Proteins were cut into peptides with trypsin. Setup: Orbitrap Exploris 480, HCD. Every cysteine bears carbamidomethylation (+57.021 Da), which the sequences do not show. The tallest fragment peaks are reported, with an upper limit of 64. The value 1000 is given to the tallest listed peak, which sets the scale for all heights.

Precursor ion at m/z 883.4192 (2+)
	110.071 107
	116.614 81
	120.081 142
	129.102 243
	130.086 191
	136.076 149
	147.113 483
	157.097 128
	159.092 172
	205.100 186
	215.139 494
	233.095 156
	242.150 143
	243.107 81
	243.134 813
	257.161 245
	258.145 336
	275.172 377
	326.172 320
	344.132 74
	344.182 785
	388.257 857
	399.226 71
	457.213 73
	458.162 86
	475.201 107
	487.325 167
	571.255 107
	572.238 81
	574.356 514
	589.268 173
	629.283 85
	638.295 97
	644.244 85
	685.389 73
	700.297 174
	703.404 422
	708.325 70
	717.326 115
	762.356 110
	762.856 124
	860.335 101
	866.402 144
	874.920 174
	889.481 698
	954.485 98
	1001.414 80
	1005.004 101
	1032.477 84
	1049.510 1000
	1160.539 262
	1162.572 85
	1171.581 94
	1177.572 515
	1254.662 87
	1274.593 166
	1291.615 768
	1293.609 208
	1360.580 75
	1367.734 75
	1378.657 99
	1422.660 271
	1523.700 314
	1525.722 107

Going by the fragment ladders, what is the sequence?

From precursor m/z 883.4192 and charge 2+, the neutral mass comes to 1764.824 Da.

y series read C-terminus first; origin at water plus a proton (19.018):
y1 147.113: +128.095 = K
y2 275.172: +128.059 = Q
y3 388.257: +113.085 = L/I
y4 487.325: +99.068 = V
y5 574.356: +87.031 = S
y6 703.404: +129.048 = E
y7 889.481: +186.077 = W
y8 1049.510: +160.029 = C(+57.02)
y9 1177.572: +128.062 = Q
y10 1291.615: +114.043 = N
y11 1422.660: +131.045 = M
y12 1523.700: +101.040 = T
Difference between MH+ and the last y ion: 242.13 = maybe E + L/I, or K + N; order not shown

Start at 1.007 (a proton) and follow the b series from the N-terminus:
b2 243.134: +242.127 = maybe E + L/I, or K + N; order not shown
b3 344.182: +101.048 = T
b5 589.268: +245.086 = maybe M + N; order not shown
b6 717.326: +128.058 = Q

Sequence with mass gaps: <gap 242.127>TMNQCWESVLQK. Any L could be I.

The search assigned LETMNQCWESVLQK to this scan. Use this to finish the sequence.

- LE: calculated 242.127, observed 242.127
Whole peptide: calculated 1764.817 Da, measured 1764.824.

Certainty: 0.99
Assignments:
| m/z | ion |
|---|---|
| 129.102 | y1-H2O+ |
| 130.086 | y1-NH3+ |
| 147.113 | y1+ |
| 159.092 | immonium W |
| 205.100 | int. TM-CO |
| 215.139 | a2+ |
| 233.095 | int. TM |
| 242.150 | int. LQ |
| 243.134 | b2+ |
| 257.161 | y2-H2O+ |
| 258.145 | y2-NH3+ |
| 275.172 | y2+ |
| 326.172 | b3-H2O+ |
| 344.182 | b3+ |
| 388.257 | y3+ |
| 457.213 | b4-H2O+ |
| 475.201 | int. TMNQ |
| 487.325 | y4+ |
| 571.255 | b5-H2O+ |
| 572.238 | b5-NH3+ |
| 574.356 | y5+ |
| 589.268 | b5+ |
| 685.389 | y6-H2O+ |
| 700.297 | b6-NH3+ |
| 703.404 | y6+ |
| 717.326 | b6+ |
| 762.356 | y12++ |
| 762.856 | y12++ isotope |
| 860.335 | b7-NH3+ |
| 889.481 | y7+ |
| 1032.477 | y8-NH3+ |
| 1049.510 | y8+ |
| 1160.539 | y9-NH3+ |
| 1177.572 | y9+ |
| 1274.593 | y10-NH3+ |
| 1291.615 | y10+ |
| 1360.580 | b11-H2O+ |
| 1422.660 | y11+ |
| 1523.700 | y12+ |